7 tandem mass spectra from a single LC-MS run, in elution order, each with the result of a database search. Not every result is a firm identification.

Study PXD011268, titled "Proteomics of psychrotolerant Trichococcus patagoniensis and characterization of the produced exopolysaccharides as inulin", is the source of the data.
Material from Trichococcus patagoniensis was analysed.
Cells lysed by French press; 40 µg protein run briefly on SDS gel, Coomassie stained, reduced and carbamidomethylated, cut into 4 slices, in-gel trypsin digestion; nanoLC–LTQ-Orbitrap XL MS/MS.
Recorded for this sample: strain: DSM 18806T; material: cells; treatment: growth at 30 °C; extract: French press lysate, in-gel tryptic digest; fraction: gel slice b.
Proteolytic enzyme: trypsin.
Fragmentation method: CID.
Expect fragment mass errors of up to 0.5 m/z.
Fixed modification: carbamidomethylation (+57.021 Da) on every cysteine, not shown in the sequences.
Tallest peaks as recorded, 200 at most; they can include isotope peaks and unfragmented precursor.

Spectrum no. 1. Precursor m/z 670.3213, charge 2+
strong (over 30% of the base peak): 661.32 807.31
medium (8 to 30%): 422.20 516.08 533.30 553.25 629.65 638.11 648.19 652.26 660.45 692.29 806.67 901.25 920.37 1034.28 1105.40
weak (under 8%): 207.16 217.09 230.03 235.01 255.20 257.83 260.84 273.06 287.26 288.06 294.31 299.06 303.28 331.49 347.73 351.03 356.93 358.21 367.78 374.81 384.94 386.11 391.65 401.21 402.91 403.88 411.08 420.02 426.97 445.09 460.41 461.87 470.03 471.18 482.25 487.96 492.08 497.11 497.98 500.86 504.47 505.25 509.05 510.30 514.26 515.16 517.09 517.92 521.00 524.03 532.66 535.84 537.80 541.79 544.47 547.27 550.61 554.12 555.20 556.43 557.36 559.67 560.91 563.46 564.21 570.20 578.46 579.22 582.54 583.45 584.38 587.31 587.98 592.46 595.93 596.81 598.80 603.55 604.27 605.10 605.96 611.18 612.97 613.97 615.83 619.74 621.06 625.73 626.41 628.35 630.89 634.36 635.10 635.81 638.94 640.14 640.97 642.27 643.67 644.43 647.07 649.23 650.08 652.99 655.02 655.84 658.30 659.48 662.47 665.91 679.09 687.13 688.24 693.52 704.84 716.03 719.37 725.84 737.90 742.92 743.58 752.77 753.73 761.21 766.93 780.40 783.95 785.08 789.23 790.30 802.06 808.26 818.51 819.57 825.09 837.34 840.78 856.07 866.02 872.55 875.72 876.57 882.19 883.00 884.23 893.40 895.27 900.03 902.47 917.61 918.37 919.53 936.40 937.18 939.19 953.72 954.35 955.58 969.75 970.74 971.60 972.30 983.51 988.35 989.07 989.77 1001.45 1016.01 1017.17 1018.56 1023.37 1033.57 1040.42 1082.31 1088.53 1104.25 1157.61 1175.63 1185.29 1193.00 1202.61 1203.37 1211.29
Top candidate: FSANLN(deam)GNVAGM(ox)K
How sure: 99%
Other candidates: none
Theoretical neutral mass: 1338.6238 Da; Explained intensity: 47%
Peak assignments:
- y3, 351.03
- b4, 420.02
- y4, 422.20
- a5, 505.25
- b5-H2O, 515.16
- b5-NH3, 516.08
- b5-NH3 iso1, 517.09
- b5, 533.30
- y11^2+, 553.25
- y6, 635.10
- b6, 648.19
- b6 iso1, 649.23
- p-H2O^2+, 661.32
- y7, 692.29
- y8, 807.31
- y8 iso1, 808.26
- b9-NH3, 901.25
- b9, 918.37
- y9, 920.37
- b10-NH3, 972.30
- y10, 1034.28
- y11, 1105.40

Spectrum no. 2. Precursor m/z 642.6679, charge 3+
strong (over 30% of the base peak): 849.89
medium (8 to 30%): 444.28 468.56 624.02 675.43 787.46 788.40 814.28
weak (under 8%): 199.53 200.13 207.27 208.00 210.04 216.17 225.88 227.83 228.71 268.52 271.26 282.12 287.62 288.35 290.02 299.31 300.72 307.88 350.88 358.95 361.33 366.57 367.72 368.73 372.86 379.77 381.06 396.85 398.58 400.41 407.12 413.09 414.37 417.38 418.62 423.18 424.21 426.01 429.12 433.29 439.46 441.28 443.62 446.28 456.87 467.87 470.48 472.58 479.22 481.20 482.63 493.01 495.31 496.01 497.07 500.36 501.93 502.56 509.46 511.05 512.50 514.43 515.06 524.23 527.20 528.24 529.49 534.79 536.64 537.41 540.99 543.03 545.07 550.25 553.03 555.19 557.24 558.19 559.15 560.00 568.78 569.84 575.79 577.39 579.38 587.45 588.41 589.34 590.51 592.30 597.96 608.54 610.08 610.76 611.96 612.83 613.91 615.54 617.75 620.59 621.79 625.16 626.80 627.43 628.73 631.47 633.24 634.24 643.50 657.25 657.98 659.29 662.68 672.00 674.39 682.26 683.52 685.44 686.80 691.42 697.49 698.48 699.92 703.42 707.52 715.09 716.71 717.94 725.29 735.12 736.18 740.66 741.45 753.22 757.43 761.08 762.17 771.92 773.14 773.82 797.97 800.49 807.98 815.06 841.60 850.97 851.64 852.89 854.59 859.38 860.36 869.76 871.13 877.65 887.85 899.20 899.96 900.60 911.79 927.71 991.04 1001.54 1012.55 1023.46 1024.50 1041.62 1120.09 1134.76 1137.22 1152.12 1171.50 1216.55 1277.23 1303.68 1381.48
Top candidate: NIAFVSASLSNPIN(deam)GQHR
How sure: 90%
Other candidates: NIAFVSASLSNPINGQ(deam)HR 5%
The fragments leave the site open.
Theoretical neutral mass: 1924.9755 Da; Explained intensity: 32%
Peak assignments under the best match:
- a2, 200.13
- b3, 299.31
- b4, 446.28
- y8^2+, 468.56
- y9^2+, 512.50
- y10^2+, 568.78
- a7, 675.43
- b7, 703.42
- b16^2+, 807.98
- y15^2+, 814.28
- y16^2+, 849.89

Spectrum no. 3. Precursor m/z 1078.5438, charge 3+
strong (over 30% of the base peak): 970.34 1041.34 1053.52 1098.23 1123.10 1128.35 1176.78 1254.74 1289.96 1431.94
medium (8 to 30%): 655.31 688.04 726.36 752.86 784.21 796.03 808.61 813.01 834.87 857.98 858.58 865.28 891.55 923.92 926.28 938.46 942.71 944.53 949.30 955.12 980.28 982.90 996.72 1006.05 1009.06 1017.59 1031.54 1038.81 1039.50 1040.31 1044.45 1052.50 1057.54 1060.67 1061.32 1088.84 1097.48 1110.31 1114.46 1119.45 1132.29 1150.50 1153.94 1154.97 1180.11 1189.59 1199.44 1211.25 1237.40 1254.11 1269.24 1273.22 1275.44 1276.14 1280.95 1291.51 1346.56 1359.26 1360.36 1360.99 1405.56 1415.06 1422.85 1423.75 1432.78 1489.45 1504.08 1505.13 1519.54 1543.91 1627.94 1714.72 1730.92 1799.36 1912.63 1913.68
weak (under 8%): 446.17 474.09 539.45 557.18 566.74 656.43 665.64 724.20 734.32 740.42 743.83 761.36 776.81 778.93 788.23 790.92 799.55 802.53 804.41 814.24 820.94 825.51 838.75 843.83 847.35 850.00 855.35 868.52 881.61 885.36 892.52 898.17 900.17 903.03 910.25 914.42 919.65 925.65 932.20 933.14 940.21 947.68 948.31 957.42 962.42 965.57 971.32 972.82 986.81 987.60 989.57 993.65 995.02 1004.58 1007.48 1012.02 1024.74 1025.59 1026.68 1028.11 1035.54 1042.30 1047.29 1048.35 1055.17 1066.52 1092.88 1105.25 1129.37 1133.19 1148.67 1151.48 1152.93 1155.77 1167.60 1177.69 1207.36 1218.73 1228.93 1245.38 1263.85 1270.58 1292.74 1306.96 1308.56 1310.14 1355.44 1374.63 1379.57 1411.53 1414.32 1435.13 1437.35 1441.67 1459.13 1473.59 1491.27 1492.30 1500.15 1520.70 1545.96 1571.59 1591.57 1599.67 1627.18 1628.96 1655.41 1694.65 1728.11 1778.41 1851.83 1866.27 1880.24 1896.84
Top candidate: AALDPESELLN(deam)DHLPIGTFASADEAPAVAVAK
How sure: 90%
Other candidates: none
Theoretical neutral mass: 3232.6140 Da; Explained intensity: 39%
Peak assignments:
- y7, 655.31
- y7 iso1, 656.43
- y8, 726.36
- y16^2+, 752.86
- b8, 813.01
- y9, 855.35
- y18^2+, 857.98
- b16^2+, 865.28
- b9, 926.28
- b18^2+, 944.53
- y28^3+, 955.12
- y10, 970.34
- y10 iso1, 971.32
- y20^2+, 982.90
- b19-H2O^2+, 1009.06
- b10, 1039.50
- y21^2+, 1040.31
- y11, 1041.34
- y11 iso1, 1042.30
- b20-H2O^2+, 1044.45
- b20^2+, 1053.52
- y22^2+, 1098.23
- y12, 1128.35
- y12 iso1, 1129.37
- b22^2+, 1132.29
- y23^2+, 1154.97
- y13, 1199.44
- y24^2+, 1211.25
- b24^2+, 1254.74
- b12, 1269.24
- y25^2+, 1275.44
- b25-H2O^2+, 1280.95
- b25^2+, 1289.96
- y14, 1346.56
- y28^2+, 1431.94
- y29^2+, 1489.45
- b14, 1519.54
- b14 iso1, 1520.70
- y18, 1714.72

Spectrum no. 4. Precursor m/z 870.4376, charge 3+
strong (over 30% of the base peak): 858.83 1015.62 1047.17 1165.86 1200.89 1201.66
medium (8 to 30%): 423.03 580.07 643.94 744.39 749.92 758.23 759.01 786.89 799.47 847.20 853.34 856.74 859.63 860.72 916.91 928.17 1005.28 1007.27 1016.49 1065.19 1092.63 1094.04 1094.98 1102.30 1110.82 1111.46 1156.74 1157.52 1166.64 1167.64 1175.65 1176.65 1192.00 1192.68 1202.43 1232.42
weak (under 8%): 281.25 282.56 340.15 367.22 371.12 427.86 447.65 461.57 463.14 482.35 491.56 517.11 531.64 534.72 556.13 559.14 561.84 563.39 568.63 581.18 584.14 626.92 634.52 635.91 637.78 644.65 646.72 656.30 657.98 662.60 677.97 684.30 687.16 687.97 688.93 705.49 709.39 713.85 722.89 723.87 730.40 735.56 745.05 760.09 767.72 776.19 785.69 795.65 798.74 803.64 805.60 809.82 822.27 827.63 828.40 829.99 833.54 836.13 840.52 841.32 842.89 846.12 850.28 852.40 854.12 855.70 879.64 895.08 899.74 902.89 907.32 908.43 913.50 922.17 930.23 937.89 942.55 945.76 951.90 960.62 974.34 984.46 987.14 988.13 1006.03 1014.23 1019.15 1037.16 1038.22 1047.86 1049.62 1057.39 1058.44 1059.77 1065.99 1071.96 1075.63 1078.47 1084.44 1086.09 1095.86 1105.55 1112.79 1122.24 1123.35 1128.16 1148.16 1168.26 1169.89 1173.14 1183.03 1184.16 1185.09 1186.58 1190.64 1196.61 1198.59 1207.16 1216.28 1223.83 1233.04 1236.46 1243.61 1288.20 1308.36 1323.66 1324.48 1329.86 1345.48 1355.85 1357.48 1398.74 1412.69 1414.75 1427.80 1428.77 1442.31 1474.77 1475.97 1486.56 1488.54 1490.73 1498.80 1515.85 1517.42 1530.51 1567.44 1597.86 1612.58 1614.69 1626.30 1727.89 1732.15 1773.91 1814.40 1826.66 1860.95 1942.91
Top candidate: not identified

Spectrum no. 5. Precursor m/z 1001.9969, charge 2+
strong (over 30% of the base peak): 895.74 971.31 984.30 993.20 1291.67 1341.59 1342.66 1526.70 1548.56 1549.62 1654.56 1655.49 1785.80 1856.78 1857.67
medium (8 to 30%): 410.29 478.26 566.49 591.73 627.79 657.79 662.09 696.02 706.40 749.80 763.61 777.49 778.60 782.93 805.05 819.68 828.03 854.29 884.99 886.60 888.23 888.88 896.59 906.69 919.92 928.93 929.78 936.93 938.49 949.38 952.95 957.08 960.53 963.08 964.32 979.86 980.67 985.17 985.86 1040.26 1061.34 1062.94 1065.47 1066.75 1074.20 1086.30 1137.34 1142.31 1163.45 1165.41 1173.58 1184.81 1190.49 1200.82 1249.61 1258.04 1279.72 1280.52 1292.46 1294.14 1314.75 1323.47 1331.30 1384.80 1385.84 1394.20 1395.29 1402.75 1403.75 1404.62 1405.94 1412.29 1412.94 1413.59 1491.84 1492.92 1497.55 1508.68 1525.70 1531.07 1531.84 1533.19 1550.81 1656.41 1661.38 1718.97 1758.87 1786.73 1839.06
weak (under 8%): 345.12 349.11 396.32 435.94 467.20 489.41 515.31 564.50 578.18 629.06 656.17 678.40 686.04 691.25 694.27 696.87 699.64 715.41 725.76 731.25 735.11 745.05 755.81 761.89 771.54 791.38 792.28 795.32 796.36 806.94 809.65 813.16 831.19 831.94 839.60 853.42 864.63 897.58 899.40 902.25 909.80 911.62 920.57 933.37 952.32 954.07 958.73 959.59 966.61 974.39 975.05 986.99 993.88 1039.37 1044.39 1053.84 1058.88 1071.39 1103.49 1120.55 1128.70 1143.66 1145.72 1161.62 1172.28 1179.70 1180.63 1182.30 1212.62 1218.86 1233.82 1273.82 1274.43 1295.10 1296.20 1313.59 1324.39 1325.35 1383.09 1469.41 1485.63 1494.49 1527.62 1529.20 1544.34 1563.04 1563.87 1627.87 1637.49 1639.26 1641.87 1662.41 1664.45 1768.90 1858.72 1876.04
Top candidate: VNQIGSLTETFEAIEMAK and a sodium ion in place of a proton (+21.982 Da), position not fixed by the fragments
How sure: 90%
Other candidates: none
Peak assignments:
- y3, 349.11
- y4, 478.26
- y6, 662.09
- y7, 791.38
- b8-H2O, 795.32
- b8-NH3, 796.36
- y16^2+, 895.74
- y8, 938.49
- b9, 964.32
- p-H2O^2+, 993.20
- y9, 1039.37
- b10, 1065.47
- y10, 1190.49
- b11, 1212.62
- y11, 1291.67
- b12-H2O, 1323.47
- b12-H2O iso1, 1324.39
- b12, 1341.59
- y12, 1404.62
- b14-NH3, 1508.68
- b14, 1525.70
- b14 iso1, 1526.70
- y14, 1548.56
- y14 iso1, 1549.62
- b15, 1654.56
- b15 iso1, 1655.49
- b16, 1785.80
- b16 iso1, 1786.73
- b17, 1856.78
- b17 iso1, 1857.67

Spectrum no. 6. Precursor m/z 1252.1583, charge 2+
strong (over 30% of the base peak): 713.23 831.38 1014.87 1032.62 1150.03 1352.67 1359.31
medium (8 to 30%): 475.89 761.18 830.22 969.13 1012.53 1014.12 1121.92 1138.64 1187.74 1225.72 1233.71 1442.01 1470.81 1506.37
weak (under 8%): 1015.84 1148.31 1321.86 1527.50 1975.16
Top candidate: EIVSVIPEEFIVDGFDGIRDPR selected as M+1
How sure: 90%
Other candidates: none
Theoretical neutral mass: 2501.2802 Da; Explained intensity: 33%
Peak assignments:
- y6, 713.23
- y9, 1032.62
- y20-H2O^2+ or y20-NH3^2+, 1121.92
- y12, 1359.31
- b13, 1470.81
- y13, 1506.37
- b14, 1527.50

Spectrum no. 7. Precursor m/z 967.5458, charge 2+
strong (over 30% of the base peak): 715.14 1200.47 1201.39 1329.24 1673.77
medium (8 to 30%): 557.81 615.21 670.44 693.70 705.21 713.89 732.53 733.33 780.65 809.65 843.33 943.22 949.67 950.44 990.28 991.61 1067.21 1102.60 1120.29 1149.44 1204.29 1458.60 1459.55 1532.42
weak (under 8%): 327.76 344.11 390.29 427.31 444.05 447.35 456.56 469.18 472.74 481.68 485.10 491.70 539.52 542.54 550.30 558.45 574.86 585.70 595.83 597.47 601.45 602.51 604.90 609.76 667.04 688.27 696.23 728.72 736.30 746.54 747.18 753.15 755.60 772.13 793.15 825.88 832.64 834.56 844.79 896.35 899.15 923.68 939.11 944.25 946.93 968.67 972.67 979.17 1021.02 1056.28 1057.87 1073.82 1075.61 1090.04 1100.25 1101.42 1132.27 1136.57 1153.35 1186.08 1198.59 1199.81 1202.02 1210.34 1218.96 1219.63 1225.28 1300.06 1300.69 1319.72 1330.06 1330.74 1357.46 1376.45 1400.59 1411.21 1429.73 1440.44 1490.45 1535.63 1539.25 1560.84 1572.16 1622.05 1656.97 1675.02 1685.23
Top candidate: FTIIEEPIFEVGNAIIK selected as M+1
How sure: 99%
Other candidates: none
Theoretical neutral mass: 1932.0608 Da; Explained intensity: 40%
Peak assignments:
- b3-H2O, 344.11
- y6, 615.21
- y7-H2O, 696.23
- a6, 705.21
- b6-H2O, 715.14
- y8, 843.33
- b8, 943.22
- b8 iso1, 944.25
- y9, 990.28
- y11, 1200.47
- y11 iso1, 1201.39
- b10, 1219.63
- b12-H2O, 1357.46
- y13, 1458.60
- y13 iso1, 1459.55
- b15, 1673.77